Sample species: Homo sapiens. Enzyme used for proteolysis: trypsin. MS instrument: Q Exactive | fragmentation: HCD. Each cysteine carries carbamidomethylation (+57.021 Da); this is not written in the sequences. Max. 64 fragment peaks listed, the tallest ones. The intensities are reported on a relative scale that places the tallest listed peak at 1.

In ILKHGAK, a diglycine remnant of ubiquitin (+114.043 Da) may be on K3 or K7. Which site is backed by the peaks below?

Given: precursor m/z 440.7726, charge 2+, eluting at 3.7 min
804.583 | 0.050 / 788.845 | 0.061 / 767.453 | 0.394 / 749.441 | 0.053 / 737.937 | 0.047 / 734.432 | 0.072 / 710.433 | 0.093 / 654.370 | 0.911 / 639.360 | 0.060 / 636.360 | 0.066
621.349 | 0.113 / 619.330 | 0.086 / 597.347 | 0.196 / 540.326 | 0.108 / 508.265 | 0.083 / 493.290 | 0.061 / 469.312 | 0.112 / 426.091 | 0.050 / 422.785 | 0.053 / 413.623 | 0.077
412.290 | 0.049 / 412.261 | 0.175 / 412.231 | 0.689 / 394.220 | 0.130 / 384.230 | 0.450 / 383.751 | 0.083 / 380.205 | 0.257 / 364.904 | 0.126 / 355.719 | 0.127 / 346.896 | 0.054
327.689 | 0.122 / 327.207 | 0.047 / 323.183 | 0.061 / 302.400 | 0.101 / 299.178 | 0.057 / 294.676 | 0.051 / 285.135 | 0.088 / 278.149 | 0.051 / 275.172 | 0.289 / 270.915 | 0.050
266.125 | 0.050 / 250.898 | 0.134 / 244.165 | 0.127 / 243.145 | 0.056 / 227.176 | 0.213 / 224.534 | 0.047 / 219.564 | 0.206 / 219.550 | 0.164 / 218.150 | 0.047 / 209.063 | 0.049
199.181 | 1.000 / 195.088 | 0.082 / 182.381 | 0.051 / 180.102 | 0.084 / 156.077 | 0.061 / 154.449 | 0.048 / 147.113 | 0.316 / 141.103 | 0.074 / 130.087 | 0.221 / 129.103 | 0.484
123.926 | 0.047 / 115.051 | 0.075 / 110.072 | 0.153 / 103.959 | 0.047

K3 bears the modification, and the peptide is ILK(gg)HGAK. On the basis of y1 at 147.113, y3 at 275.172 and y4 at 412.231, the site that fits is K3, not K7.

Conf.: 99%
Assigned peaks: y1 147.11, y2 218.15, y3 275.17, y4 412.23, y5 654.37, y5²⁺ 327.69, y6 767.45, y6²⁺ 384.23, b2 227.18, b3 469.31, b6 734.43, y1-H2O 129.10, y1-NH3 130.09, y4-H2O 394.22, a2 199.18, HG internal 195.09, HGA internal 266.13, K(gg)H internal 380.21, LK(gg)H internal 493.29, K(gg)HGA internal 508.27, imm. H 110.07